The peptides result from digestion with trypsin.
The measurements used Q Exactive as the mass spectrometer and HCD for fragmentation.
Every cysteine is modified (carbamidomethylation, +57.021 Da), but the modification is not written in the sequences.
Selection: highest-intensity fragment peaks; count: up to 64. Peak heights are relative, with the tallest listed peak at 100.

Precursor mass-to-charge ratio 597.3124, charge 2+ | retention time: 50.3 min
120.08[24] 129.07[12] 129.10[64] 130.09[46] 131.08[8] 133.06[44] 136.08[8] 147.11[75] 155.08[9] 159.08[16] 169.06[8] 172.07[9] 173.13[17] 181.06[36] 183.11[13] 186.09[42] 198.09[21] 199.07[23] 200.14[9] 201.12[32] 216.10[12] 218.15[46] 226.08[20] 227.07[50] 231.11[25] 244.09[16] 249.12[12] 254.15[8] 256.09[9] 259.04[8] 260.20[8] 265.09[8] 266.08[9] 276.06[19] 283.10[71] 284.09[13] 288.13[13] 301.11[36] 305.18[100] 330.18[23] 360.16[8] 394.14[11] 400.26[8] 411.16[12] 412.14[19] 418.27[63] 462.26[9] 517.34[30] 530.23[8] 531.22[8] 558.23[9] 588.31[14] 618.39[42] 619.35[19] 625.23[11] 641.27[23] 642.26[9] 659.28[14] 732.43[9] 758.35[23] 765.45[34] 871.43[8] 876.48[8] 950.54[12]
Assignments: 120.08 -> imm. F | 129.10 -> y1-H2O | 130.09 -> y1-NH3 | 131.08 -> int SA-CO | 147.11 -> y1 | 159.08 -> int SA | 186.09 -> int GQ | 200.14 -> y2-H2O | 201.12 -> y2-NH3 | 216.10 -> a2 | 218.15 -> y2 | 226.08 -> b2-H2O | 227.07 -> b2-NH3 | 231.11 -> int FT-H2O | 244.09 -> b2 | 249.12 -> int FT | 283.10 -> b3-H2O | 284.09 -> b3-NH3 | 301.11 -> b3 | 305.18 -> y3 | 400.26 -> y4-H2O | 411.16 -> b4-H2O | 412.14 -> b4-NH3 | 418.27 -> y4 | 517.34 -> y5 | 558.23 -> b5-H2O | 588.31 -> precursor-H2O^2+ | 618.39 -> y6 | 659.28 -> b6-H2O | 758.35 -> b7-H2O | 765.45 -> y7 | 871.43 -> b8-H2O | 876.48 -> y8-NH3 | 950.54 -> y9
Ranking:
#1 QDGQFTVLSAK - 0.99
Modified residues: none; Elemental formula: C52H84N14O18; Theoretical neutral mass: 1192.6088 Da; Matched intensity: 71%; Observed mass: 1192.610 Da